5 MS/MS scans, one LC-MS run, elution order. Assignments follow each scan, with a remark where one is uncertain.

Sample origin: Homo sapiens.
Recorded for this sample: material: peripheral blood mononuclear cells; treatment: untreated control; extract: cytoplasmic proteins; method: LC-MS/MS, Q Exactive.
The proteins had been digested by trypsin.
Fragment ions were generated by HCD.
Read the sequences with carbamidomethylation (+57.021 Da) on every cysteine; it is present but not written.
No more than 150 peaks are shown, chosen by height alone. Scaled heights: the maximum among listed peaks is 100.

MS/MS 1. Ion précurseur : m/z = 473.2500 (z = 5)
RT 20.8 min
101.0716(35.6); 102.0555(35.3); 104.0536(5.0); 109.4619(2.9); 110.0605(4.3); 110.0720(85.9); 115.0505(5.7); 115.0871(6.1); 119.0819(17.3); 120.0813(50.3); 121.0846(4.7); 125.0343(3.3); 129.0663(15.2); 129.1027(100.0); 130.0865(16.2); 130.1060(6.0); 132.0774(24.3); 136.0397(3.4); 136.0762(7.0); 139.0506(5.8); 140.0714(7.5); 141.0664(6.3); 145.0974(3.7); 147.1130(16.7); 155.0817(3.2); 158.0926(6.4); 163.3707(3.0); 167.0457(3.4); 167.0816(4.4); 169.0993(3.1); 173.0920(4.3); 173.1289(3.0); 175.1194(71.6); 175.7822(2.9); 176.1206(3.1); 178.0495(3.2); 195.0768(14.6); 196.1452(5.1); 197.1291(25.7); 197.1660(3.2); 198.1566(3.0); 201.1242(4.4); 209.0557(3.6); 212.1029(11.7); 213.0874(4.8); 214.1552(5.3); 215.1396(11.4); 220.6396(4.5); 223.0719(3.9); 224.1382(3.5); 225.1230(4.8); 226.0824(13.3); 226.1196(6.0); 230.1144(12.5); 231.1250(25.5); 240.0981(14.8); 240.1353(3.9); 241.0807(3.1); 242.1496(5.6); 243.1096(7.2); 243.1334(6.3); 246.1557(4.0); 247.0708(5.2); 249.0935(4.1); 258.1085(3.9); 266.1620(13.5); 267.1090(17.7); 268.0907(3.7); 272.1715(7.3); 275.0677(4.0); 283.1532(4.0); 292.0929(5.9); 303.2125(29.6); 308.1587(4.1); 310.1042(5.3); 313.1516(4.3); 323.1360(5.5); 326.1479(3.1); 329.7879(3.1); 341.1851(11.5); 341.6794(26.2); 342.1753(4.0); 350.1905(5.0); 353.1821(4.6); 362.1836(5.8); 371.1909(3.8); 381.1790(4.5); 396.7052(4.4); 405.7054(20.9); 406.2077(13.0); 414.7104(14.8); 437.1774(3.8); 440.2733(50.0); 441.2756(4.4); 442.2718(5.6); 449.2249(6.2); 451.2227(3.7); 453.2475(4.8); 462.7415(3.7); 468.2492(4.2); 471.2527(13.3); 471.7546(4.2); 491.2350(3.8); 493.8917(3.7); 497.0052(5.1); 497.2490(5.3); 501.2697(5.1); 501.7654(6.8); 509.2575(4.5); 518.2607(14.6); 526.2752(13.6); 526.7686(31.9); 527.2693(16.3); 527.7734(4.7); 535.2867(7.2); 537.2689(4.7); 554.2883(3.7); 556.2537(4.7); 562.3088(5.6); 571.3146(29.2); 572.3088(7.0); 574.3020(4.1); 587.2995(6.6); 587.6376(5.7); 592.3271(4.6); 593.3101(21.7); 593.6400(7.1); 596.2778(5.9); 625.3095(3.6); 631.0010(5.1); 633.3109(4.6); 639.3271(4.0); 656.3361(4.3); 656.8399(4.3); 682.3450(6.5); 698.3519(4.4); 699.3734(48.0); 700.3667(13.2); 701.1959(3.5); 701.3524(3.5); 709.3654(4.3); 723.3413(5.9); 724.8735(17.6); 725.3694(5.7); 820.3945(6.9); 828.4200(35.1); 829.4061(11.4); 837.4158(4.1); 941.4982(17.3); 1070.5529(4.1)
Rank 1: NQTQLSNKHELQLEQMHKR
Est. probability: 90%
Alternatives: none close
Chemical formula: C98H164N34O32S
Theoretical neutral mass: 2361.1972 Da
Taxon: Homo sapiens
Neutral mass: 2361.214 Da
Fragment matches:
- 101.0716: immonium Q
- 102.0555: immonium E
- 104.0536: immonium M
- 110.0720: immonium H
- 158.0926: y1-NH3
- 173.1289: internal LS-CO
- 175.1194: y1
- 176.1206: y1 iso1
- 201.1242: internal LS
- 212.1029: internal QT-H2O
- 214.1552: internal QL-CO
- 215.1396: internal EL-CO
- 220.6396: y3++
- 225.1230: internal EL-H2O
- 226.0824: b2-NH3
- 230.1144: internal QT
- 240.0981: internal EQ-H2O
- 242.1496: internal QL
- 243.1096: b2
- 243.1334: internal EL
- 258.1085: internal EQ
- 266.1620: internal KH
- 267.1090: internal HE
- 303.2125: y2
- 326.1479: b3-H2O
- 341.6794: y5-NH3++
- 350.1905: y5++
- 353.1821: internal ELQ-H2O
- 371.1909: internal ELQ
- 405.7054: y6-H2O++
- 406.2077: y6-H2O++ iso1
- 414.7104: y6++
- 440.2733: y3
- 441.2756: y3 iso1
- 449.2249: b8-NH3++
- 462.7415: y7-NH3++
- 471.2527: y7++
- 471.7546: y7++ iso1
- 526.2752: b9++
- 526.7686: y8-NH3++
- 527.2693: y8-NH3++ iso1
- 527.7734: y8-NH3++ iso2
- 535.2867: y8++
- 554.2883: y4-NH3
- 571.3146: y4
- 593.3101: y14+++
- 593.6400: y14+++ iso1
- 631.0010: y15+++
- 656.3361: y10++
- 656.8399: y10++ iso1
- 682.3450: y5-NH3
- 699.3734: y5
- 724.8735: y11++
- 725.3694: y11++ iso1
- 828.4200: y6
- 941.4982: y7

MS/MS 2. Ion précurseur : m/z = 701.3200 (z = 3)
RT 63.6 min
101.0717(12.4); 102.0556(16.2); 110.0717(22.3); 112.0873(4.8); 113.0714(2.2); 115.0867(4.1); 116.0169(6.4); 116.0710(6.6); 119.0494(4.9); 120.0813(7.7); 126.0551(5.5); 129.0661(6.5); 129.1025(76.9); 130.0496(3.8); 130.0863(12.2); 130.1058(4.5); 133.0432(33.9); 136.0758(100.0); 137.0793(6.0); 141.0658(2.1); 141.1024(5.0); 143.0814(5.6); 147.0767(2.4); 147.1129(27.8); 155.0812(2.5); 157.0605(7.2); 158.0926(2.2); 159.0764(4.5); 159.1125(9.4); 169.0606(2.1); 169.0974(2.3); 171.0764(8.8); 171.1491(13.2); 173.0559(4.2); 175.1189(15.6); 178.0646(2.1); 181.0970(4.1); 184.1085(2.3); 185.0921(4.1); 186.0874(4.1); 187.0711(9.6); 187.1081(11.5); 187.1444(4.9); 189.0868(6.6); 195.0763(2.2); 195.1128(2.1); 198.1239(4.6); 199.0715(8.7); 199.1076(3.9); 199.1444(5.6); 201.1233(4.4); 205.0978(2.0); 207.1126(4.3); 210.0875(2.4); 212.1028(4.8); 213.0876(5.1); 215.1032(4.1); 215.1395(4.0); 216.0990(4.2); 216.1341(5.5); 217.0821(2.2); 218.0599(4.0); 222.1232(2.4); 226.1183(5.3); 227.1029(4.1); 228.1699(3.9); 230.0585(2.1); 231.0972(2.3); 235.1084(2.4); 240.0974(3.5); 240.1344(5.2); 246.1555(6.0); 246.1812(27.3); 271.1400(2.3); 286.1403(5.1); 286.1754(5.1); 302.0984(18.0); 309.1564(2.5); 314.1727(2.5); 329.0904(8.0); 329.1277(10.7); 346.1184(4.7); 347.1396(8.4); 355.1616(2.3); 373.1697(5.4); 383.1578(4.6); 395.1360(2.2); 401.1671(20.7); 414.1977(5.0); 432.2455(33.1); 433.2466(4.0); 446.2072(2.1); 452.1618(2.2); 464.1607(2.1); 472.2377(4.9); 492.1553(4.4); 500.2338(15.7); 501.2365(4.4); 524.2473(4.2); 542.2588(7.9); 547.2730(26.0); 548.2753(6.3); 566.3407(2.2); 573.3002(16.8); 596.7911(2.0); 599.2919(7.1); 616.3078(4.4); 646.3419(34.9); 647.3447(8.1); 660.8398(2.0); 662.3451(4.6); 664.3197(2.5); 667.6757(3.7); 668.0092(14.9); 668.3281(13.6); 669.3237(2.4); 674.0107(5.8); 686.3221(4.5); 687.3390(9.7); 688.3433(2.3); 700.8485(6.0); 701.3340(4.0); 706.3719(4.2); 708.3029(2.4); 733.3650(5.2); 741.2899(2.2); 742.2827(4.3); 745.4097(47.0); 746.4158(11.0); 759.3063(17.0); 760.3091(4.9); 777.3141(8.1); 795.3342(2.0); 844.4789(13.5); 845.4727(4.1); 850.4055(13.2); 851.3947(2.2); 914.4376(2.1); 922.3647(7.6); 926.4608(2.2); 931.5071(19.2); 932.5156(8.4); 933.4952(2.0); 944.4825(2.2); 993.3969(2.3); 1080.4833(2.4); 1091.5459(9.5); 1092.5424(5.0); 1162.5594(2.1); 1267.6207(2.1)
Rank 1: ESSKQGCYACSVVVDGEVK
Est. probability: 99%
Alternatives: none close
Chemical formula: C86H140N24O33S2
Theoretical neutral mass: 2100.9456 Da
Taxon: Homo sapiens
Neutral mass: 2100.938 Da
Fragment matches:
- 101.0717: immonium Q
- 102.0556: a1
- 129.1025: y1-H2O
- 130.0863: y1-NH3
- 130.1058: y1-H2O iso1
- 133.0432: immonium C(cam)
- 136.0758: immonium Y
- 137.0793: immonium Y iso1
- 147.1129: y1
- 158.0926: internal QG-CO
- 159.0764: internal GE-CO
- 159.1125: internal SV-CO
- 169.0606: internal GE-H2O
- 169.0974: internal SV-H2O
- 171.1491: internal VV-CO
- 173.0559: internal DG
- 186.0874: internal QG
- 187.0711: internal GE
- 187.1081: internal SV
- 189.0868: a2
- 198.1239: internal SK-H2O
- 199.0715: b2-H2O
- 199.1444: internal VV
- 207.1126: internal YA-CO
- 215.1032: internal VD
- 216.1341: internal SK
- 217.0821: b2
- 218.0599: internal GC
- 228.1699: y2-H2O
- 235.1084: internal YA
- 246.1812: y2
- 286.1403: internal GEV
- 286.1754: internal SVV
- 302.0984: internal DGE
- 314.1727: internal VVD
- 329.1277: internal CSV-H2O
- 346.1184: internal QGC
- 347.1396: internal CSV
- 395.1360: internal CYA
- 401.1671: internal VDGE
- 414.1977: b4-H2O
- 432.2455: y4
- 433.2466: y4 iso1
- 446.2072: internal CSVV
- 452.1618: internal GCYA
- 542.2588: b5-H2O
- 547.2730: y5
- 548.2753: y5 iso1
- 646.3419: y6
- 647.3447: y6 iso1
- 745.4097: y7
- 746.4158: y7 iso1
- 759.3063: b7-H2O
- 760.3091: b7-H2O iso1
- 777.3141: b7
- 844.4789: y8
- 922.3647: b8-H2O
- 931.5071: y9
- 932.5156: y9 iso1
- 1091.5459: y10
- 1092.5424: y10 iso1

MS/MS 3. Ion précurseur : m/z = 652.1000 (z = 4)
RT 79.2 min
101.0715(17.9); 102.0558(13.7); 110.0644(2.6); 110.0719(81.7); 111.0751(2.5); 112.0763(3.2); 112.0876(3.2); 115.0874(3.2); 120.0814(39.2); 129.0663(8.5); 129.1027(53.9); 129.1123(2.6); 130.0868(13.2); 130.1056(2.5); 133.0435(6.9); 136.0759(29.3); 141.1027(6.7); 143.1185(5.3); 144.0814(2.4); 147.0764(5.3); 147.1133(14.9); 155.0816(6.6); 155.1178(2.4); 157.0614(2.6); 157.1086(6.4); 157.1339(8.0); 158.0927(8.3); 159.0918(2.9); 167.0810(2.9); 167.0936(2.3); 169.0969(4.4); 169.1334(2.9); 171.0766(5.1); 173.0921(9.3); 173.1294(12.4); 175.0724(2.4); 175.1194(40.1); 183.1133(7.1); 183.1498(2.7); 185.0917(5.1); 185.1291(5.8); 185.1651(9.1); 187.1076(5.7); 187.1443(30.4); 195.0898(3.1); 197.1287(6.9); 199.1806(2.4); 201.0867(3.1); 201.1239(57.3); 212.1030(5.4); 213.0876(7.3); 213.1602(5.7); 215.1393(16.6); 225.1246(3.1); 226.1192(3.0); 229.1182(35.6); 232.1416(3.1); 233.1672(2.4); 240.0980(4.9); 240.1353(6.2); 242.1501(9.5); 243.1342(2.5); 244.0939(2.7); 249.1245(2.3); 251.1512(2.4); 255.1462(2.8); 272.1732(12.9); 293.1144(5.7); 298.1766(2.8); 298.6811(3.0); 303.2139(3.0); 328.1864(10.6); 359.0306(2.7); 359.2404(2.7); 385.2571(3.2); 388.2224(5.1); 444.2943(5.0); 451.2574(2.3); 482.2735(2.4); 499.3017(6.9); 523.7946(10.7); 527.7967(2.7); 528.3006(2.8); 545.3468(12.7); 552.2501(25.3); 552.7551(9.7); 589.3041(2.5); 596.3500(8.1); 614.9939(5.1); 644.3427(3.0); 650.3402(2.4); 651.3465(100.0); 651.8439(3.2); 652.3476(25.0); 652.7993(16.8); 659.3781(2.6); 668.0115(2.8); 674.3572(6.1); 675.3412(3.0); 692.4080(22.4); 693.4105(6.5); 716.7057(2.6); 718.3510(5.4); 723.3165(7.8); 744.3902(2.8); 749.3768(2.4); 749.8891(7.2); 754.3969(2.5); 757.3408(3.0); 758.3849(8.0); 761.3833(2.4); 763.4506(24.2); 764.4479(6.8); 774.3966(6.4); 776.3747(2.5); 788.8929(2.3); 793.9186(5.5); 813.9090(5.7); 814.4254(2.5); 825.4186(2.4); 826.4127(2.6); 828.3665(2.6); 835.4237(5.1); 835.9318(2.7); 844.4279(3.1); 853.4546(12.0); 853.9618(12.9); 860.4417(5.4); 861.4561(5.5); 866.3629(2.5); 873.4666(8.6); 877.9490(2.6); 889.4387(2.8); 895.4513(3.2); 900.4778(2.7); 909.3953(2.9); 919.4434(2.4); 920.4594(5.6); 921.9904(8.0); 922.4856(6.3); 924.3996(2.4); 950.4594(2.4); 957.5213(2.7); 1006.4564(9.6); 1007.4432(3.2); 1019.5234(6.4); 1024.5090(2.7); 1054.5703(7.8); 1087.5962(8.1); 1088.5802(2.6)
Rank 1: DLVLQGHHTRLHGSPGHAFTLVGR
Est. probability: 90%
Alternatives: none close
Chemical formula: C115H181N39O31
Theoretical neutral mass: 2604.3786 Da
Taxon: Homo sapiens
Neutral mass: 2604.371 Da
Fragment matches:
- 101.0715: immonium Q
- 110.0719: immonium H
- 111.0751: immonium H iso1
- 112.0876: immonium R-NH3
- 120.0814: immonium F
- 129.1123: immonium R
- 157.1086: y1-H2O
- 158.0927: y1-NH3
- 175.1194: y1
- 201.1239: a2
- 229.1182: b2
- 232.1416: y2
- 328.1864: b3
- 444.2943: y4
- 527.7967: y10++
- 528.3006: y10++ iso1
- 545.3468: y5
- 614.9939: b17+++
- 692.4080: y6
- 693.4105: y6 iso1
- 763.4506: y7
- 764.4479: y7 iso1
- 844.4279: b16-H2O++
- 853.4546: b16++
- 853.9618: b16++ iso1
- 900.4778: b8
- 921.9904: b17++
- 922.4856: b17++ iso1
- 957.5213: y9
- 1054.5703: y10

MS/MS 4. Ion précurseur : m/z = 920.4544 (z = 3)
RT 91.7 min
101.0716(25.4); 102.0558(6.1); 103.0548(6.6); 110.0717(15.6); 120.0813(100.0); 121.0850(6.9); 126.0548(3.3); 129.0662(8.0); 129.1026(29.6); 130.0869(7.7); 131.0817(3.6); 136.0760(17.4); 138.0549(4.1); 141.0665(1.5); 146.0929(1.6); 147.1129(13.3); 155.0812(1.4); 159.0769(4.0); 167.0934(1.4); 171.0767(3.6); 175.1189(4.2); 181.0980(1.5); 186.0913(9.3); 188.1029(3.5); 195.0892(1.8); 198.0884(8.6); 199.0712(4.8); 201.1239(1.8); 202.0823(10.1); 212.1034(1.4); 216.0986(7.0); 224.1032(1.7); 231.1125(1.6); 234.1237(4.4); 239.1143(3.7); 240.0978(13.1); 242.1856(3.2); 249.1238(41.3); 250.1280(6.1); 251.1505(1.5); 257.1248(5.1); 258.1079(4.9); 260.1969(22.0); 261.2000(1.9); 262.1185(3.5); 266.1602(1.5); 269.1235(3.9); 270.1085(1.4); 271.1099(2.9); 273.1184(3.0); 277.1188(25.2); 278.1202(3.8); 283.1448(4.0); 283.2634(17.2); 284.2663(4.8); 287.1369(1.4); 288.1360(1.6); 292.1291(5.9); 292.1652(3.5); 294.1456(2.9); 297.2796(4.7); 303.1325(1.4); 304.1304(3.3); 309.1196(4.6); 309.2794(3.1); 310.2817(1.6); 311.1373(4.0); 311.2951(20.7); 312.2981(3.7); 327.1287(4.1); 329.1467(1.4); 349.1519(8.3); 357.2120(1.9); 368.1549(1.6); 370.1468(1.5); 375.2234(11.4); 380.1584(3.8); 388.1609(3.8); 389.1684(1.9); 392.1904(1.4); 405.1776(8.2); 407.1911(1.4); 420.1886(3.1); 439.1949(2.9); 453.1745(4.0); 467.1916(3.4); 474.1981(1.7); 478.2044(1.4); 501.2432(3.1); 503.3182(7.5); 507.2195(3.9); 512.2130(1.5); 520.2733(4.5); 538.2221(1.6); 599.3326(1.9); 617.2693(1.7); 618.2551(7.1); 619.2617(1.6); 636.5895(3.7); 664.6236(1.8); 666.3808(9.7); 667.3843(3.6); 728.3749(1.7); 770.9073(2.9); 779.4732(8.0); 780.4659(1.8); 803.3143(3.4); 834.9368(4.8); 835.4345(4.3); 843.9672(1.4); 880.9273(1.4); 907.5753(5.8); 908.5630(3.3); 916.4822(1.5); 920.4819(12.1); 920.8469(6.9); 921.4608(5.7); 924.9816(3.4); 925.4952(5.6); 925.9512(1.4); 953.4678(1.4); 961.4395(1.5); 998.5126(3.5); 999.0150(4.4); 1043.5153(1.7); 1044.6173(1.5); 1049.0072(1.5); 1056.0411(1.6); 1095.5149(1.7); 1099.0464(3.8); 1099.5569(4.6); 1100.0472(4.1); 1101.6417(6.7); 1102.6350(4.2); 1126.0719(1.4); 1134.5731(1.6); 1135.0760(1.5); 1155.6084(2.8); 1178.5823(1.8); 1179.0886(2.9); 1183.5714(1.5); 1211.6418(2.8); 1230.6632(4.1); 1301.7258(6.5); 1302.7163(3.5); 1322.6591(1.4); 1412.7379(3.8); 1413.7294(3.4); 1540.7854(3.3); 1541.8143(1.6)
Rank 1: FEQSASNFYQQQAEGHKLYKDLK
Est. probability: 99%
Alternatives: none close
Chemical formula: C124H183N33O39
Theoretical neutral mass: 2758.3351 Da
Taxon: Homo sapiens
Neutral mass: 2758.341 Da
Fragment matches:
- 101.0716: immonium Q
- 102.0558: immonium E
- 110.0717: immonium H
- 120.0813: immonium F
- 121.0850: immonium F iso1
- 129.1026: y1-H2O
- 130.0869: y1-NH3
- 131.0817: internal SA-CO
- 136.0760: immonium Y
- 141.0665: internal SA-H2O
- 147.1129: y1
- 159.0769: internal SA
- 167.0934: internal GH-CO
- 188.1029: internal QS-CO
- 195.0892: internal GH
- 198.0884: internal QS-H2O
- 202.0823: internal SN
- 216.0986: internal QS
- 234.1237: internal NF-CO
- 240.0978: internal EQ-H2O
- 242.1856: y2-H2O
- 249.1238: a2
- 250.1280: a2 iso1
- 257.1248: internal QQ
- 258.1079: internal EQ
- 260.1969: y2
- 261.2000: y2 iso1
- 262.1185: internal NF
- 266.1602: internal HK
- 269.1235: internal QSA-H2O
- 273.1184: internal ASN
- 277.1188: b2
- 278.1202: b2 iso1
- 283.1448: internal FY-CO
- 287.1369: internal QSA
- 292.1291: internal YQ
- 292.1652: internal YK
- 311.1373: internal FY
- 329.1467: internal QAE
- 349.1519: internal SNF
- 357.2120: y3-H2O
- 375.2234: y3
- 405.1776: b3
- 407.1911: internal YKD
- 420.1886: internal YQQ
- 439.1949: internal FYQ
- 474.1981: b4-H2O
- 503.3182: y4
- 512.2130: internal SNFY
- 520.2733: internal LYKD
- 666.3808: y5
- 667.3843: y5 iso1
- 770.9073: y13-NH3++
- 779.4732: y6
- 834.9368: y14-NH3++
- 835.4345: y14-NH3++ iso1
- 916.4822: y15-NH3++
- 924.9816: y15++
- 998.5126: y16++
- 999.0150: y16++ iso1
- 1044.6173: y8
- 1099.0464: y18++
- 1099.5569: y18++ iso1
- 1101.6417: y9
- 1126.0719: y19-NH3++
- 1134.5731: y19++
- 1135.0760: y19++ iso1
- 1301.7258: y11
- 1412.7379: y12-NH3
- 1413.7294: y12-NH3 iso1

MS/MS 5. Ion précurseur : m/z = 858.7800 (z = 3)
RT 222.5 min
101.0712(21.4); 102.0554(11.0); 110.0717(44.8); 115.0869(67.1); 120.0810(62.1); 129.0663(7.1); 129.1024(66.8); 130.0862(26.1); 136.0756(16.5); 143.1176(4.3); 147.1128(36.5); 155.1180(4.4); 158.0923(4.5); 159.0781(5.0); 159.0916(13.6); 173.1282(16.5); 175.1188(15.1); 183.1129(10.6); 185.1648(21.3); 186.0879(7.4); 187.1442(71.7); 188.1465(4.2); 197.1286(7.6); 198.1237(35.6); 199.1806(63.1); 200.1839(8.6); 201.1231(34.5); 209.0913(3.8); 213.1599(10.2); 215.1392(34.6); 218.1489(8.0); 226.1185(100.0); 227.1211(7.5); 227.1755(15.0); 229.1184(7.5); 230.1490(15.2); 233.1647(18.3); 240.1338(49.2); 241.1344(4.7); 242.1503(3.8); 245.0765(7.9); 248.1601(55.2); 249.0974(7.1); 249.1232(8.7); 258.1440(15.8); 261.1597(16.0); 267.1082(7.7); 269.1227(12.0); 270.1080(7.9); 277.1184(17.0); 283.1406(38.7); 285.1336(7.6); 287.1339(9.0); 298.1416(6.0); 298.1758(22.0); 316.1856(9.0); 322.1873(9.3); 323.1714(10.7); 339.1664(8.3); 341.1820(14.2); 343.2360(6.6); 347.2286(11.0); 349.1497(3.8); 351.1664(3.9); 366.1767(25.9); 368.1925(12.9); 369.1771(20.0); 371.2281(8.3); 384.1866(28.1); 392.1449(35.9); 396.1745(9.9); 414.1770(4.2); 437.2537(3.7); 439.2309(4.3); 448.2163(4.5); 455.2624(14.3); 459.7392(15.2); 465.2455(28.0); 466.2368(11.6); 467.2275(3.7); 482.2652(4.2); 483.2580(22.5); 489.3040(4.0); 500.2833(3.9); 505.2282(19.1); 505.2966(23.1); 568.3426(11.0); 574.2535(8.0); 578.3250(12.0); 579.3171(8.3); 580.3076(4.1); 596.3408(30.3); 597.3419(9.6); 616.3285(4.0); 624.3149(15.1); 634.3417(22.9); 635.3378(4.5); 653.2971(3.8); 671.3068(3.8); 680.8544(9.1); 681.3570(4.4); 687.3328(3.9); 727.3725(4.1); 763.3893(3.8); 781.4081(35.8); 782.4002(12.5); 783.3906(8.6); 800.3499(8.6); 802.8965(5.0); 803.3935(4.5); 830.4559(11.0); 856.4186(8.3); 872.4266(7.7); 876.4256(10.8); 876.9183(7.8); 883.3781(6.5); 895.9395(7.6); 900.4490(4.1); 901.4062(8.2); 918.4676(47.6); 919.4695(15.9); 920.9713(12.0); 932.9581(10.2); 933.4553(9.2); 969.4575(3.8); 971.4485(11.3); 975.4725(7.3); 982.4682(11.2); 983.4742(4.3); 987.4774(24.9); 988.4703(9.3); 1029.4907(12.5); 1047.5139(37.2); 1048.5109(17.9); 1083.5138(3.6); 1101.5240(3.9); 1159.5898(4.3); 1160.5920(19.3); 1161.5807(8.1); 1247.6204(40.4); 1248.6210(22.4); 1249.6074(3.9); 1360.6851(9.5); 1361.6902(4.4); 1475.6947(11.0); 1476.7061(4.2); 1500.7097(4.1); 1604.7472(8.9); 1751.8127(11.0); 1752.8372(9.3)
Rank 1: LLPQ(deam)GTVIFEDISIEHFEGTVTK
Est. probability: 80%
Alternatives: LLPQGTVIFEDISIEHFEGTVTK with an M+1 precursor, 20%
A deamidated peptide is hard to tell from a heavier isotope of the unmodified one.
Taxon: Homo sapiens
Neutral mass: 2573.318 Da
Fragment matches for the leading candidate:
- 102.0554: immonium E
- 110.0717: immonium H
- 120.0810: immonium F
- 129.1024: y1-H2O
- 130.0862: y1-NH3
- 147.1128: y1
- 199.1806: a2
- 200.1839: a2 iso1
- 227.1755: b2
- 230.1490: y2-H2O
- 240.1338: internal GTV-H2O
- 241.1344: internal GTV-H2O iso1
- 248.1601: y2
- 258.1440: internal GTV
- 347.2286: y3
- 371.2281: internal GTVI
- 392.1449: internal FED
- 414.1770: internal EHF
- 459.7392: y8++
- 467.2275: internal SIEH
- 505.2282: internal IFED
- 505.2966: y5
- 616.3285: y6-H2O
- 624.3149: y11++
- 634.3417: y6
- 680.8544: y12++
- 681.3570: y12++ iso1
- 763.3893: y7-H2O
- 781.4081: y7
- 783.3906: y21+++
- 802.8965: y14++
- 803.3935: y14++ iso1
- 876.4256: y15++
- 900.4490: y8-H2O
- 918.4676: y8
- 919.4695: y8 iso1
- 932.9581: y16++
- 933.4553: y16++ iso1
- 1029.4907: y9-H2O
- 1047.5139: y9
- 1048.5109: y9 iso1
- 1160.5920: y10
- 1247.6204: y11
- 1248.6210: y11 iso1